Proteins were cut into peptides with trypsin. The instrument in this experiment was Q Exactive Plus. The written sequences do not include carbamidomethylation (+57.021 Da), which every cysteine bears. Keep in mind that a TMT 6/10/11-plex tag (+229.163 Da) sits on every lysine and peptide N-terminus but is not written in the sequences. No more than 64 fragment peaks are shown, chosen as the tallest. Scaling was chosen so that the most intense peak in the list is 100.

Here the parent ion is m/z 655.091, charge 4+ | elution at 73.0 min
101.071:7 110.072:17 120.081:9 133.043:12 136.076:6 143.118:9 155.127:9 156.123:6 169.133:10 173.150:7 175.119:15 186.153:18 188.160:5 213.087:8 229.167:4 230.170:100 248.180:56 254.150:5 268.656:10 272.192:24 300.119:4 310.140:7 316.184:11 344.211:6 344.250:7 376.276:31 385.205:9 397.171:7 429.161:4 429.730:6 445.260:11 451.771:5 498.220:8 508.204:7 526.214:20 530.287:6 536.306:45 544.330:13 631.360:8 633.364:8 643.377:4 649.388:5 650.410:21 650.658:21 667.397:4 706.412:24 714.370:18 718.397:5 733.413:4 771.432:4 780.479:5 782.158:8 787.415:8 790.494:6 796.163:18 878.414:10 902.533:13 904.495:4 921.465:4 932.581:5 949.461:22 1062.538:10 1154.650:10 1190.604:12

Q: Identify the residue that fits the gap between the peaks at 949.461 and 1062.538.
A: Subtraction gives 113.077, which matches the residue mass of leucine or isoleucine (L/I) (113.084).

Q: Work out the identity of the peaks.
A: 376.276 is y1 | 536.306 is y2 | 268.656 is y2^2 | 649.388 is y3 | 706.412 is y4 | 902.533 is y6 | 451.771 is y6^2 | 714.370 is y11^2 | 445.260 is b2 | 544.330 is b3 | 631.360 is b4 | 718.397 is b5 | 949.461 is b7 | 1062.538 is b8 | 1190.604 is b9 | 921.465 is a7 | 254.150 is internal PVG | 300.119 is internal PDS | 310.140 is internal PPD | 397.171 is internal PPDS | 429.161 is internal PDSE | 526.214 is internal PPDSE | 101.071 is immonium Q | 133.043 is immonium C(cam) | 230.170 is whole tag

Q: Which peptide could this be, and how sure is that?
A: SQVSSCALQPPDSEPVGICK
Probability: 99%
Other possibilities: -

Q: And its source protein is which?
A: Fetuin B (FETUB, A0A8C0NZ33), residues 218 to 237.

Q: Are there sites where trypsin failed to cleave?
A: It has none.